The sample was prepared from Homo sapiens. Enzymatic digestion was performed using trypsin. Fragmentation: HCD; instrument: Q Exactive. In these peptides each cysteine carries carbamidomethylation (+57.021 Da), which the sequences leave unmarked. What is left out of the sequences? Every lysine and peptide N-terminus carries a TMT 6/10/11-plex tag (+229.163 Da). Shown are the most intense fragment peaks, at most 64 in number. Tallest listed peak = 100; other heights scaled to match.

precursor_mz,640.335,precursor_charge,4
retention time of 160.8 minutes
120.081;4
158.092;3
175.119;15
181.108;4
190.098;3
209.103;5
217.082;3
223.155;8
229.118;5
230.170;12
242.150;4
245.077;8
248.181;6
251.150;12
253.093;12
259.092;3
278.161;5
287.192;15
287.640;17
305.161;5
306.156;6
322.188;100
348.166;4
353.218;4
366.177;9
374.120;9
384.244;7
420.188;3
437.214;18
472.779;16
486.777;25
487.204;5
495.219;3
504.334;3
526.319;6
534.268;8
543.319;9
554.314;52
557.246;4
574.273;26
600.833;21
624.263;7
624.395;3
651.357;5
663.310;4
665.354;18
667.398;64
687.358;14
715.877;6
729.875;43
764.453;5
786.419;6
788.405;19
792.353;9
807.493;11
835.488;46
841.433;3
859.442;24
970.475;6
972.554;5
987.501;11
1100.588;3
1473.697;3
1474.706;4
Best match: GPP(+15.99)GLPAHLDEELQATLHDFR (0.75)
Fragment assignments: 175.119 (y1), 322.188 (y2), 437.214 (y3), 574.273 (y4), 287.640 (y4^2), 687.358 (y5), 788.405 (y6), 859.442 (y7), 987.501 (y8), 1100.588 (y9), 1473.697 (y12), 287.192 (b1), 384.244 (b2), 554.314 (b4), 667.398 (b5), 764.453 (b6), 835.488 (b7), 972.554 (b8), 486.777 (b8^2), 543.319 (b9^2), 600.833 (b10^2), 665.354 (b11^2), 729.875 (b12^2), 786.419 (b13^2), 158.092 (y1-17), 305.161 (y2-17), 420.188 (y3-17), 557.246 (y4-17), 841.433 (y7-18), 970.475 (y8-17), 526.319 (a4), 807.493 (a7), 181.108 (internal AH-28), 209.103 (internal AH), 217.082 (internal DE-28), 223.155 (internal HL-28), 229.118 (internal LD), 242.150 (internal LQ), 245.077 (internal DE), 251.150 (internal HL), 253.093 (internal HD), 259.092 (internal EE), 306.156 (internal PAH), 366.177 (internal HLD), 374.120 (internal DEE), 487.204 (internal LDEE), 495.219 (internal HLDE), 534.268 (internal PAHLD), 663.310 (internal PAHLDE), 120.081 (Imm-F), 230.170 (cleaved tag), 1474.706 (y12 isotope)